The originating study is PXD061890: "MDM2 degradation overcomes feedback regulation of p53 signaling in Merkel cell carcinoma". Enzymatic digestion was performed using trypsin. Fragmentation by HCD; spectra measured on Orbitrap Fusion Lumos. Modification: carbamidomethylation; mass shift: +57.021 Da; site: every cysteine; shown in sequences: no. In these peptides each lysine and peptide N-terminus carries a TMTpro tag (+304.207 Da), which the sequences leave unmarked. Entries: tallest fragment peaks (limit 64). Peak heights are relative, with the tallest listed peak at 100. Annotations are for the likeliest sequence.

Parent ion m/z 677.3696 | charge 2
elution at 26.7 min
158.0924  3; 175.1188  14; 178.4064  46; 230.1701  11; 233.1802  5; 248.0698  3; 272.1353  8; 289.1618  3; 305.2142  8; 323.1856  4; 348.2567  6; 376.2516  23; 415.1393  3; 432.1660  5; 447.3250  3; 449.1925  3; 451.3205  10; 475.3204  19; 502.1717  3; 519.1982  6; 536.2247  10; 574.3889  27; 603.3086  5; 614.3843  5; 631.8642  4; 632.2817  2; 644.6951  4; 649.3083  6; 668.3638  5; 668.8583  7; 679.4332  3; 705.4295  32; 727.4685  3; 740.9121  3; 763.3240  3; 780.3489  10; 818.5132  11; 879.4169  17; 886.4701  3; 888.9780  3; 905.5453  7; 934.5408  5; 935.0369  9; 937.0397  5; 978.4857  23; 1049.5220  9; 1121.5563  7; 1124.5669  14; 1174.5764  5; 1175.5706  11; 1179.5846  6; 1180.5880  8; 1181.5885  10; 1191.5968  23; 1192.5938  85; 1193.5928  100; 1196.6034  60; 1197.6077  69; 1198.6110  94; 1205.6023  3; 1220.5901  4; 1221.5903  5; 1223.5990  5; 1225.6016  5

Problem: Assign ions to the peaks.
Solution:
  175.1188 y1 +R
  289.1618 y2 +N
  449.1925 y3 +C
  536.2247 y4 +S
  649.3083 y5 +I
  780.3489 y6 +M
  879.4169 y7 +V
  978.4857 y8 +V
  376.2516 b1 +A
  475.3204 b2 +V
  574.3889 b3 +V
  705.4295 b4 +M
  818.5132 b5 +I
  905.5453 b6 +S
  158.0924 y1-NH3
  272.1353 y2-NH3
  432.1660 y3-NH3
  519.1982 y4-NH3
  632.2817 y5-NH3
  763.3240 y6-NH3
  348.2567 a1
  447.3250 a2
  668.3638 precursor-H2O^2
  668.8583 precursor-NH3^2
  305.2142 tag ion

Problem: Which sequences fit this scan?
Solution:
- AVVMISCNR | almost certain

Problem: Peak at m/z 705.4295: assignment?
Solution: The ion at m/z 705.4295 is b4, corresponding to the first 4 residues (AVVM), charge 1+.